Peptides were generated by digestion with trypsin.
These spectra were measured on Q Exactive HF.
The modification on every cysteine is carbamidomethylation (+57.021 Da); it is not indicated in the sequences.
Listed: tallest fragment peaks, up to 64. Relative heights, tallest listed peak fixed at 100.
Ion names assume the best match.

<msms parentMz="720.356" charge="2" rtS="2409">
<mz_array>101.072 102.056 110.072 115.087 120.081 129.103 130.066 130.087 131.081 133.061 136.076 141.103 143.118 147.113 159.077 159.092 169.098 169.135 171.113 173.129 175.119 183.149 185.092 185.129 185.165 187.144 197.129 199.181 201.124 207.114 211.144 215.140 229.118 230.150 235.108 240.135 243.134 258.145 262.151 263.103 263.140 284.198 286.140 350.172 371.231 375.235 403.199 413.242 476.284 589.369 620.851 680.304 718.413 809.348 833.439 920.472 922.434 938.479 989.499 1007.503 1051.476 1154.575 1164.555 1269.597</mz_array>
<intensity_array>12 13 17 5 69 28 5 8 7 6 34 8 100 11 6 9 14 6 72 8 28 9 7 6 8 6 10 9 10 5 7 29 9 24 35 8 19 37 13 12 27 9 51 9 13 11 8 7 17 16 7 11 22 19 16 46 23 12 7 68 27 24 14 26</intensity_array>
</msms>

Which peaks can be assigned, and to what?
y1 +R: 175.12
y2 +S: 262.15
y3 +L: 375.24
y4 +T: 476.28
y5 +L: 589.37
y6 +E: 718.41
y7 +D: 833.44
y8 +S: 920.47
y9 +S: 1007.50
y10 +F: 1154.58
y11 +D: 1269.60
b2 +GL: 171.11
b3 +D: 286.14
y9-H2O: 989.50
a2: 143.12
a3: 258.15
int(LS-CO): 173.13
int(LT-CO): 187.14
int(LT-H2O): 197.13
int(LS): 201.12
int(FS-CO): 207.11
int(LT): 215.14
int(LD): 229.12
int(FS): 235.11
int(EL): 243.13
int(DF): 263.10
immonium E: 102.06
immonium F: 120.08

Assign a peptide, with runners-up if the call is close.
GLDFSSDELTLSR [confident]

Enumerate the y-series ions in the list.
y1, y2, y3, y4, y5, y6, y7, y8, y9, y10 and y11.

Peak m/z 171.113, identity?
Assignment for m/z 171.113: b2, i.e. the first 2 residues (GL), charge 1+.

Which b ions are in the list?
b2 and b3.

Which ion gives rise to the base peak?
m/z 143.118 is due to a2, that is, the first 2 residues (GL), charge 1+, minus CO.